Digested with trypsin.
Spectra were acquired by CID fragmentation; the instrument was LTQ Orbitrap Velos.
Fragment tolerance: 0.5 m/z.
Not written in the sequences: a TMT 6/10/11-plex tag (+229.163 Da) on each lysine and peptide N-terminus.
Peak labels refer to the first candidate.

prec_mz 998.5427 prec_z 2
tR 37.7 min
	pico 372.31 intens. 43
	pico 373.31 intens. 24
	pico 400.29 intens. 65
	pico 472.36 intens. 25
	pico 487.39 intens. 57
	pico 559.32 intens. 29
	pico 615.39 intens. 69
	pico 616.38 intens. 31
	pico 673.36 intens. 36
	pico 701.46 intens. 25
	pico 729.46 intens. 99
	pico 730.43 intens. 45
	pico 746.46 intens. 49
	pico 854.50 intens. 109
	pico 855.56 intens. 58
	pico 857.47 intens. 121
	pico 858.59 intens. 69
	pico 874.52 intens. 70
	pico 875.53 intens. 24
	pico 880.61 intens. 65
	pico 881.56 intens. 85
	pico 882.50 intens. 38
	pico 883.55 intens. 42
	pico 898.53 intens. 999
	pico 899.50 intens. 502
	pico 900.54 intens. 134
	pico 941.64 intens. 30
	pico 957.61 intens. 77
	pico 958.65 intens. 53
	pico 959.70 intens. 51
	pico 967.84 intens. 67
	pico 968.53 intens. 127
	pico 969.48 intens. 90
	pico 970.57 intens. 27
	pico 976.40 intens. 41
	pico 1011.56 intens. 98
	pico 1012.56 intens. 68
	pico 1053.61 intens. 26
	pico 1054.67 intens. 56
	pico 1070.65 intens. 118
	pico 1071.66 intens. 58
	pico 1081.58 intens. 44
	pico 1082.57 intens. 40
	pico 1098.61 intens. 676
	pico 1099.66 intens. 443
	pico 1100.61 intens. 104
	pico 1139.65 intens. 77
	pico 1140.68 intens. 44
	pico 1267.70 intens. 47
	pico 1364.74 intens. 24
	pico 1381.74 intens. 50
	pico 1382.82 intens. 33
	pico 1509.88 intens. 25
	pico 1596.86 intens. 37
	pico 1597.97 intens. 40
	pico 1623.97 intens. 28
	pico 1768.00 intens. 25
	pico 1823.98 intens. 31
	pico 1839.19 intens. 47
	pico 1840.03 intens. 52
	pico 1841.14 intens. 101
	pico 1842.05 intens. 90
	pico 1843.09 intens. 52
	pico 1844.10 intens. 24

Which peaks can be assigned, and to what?
472.36	y4
559.32	y5 +S
673.36	y6 +N
898.53	y8 +PQ
1011.56	y9 +I
1139.65	y10 +Q
1267.70	y11 +Q
1381.74	y12 +N
1509.88	y13 +Q
1596.86	y14 +S
400.29	b2 +GL
487.39	b3 +S
615.39	b4 +Q
729.46	b5 +N
857.47	b6 +Q
1098.61	b8 +QI
1623.97	b13
880.61	y8-H2O
881.56	y8-NH3
1364.74	y12-NH3
968.53	b7-NH3
1081.58	b8-NH3
372.31	a2
701.46	a5
957.61	a7
1070.65	a8
616.38	b4 iso1
730.43	b5 iso1
858.59	b6 iso1
882.50	y8-NH3 iso1
899.50	y8 iso1
969.48	b7-NH3 iso1
1012.56	y9 iso1
1099.66	b8 iso1
1140.68	y10 iso1
1382.82	y12 iso1
1597.97	y14 iso1

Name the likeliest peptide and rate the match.
* GLSQNQQIPQNSVTPR (99%)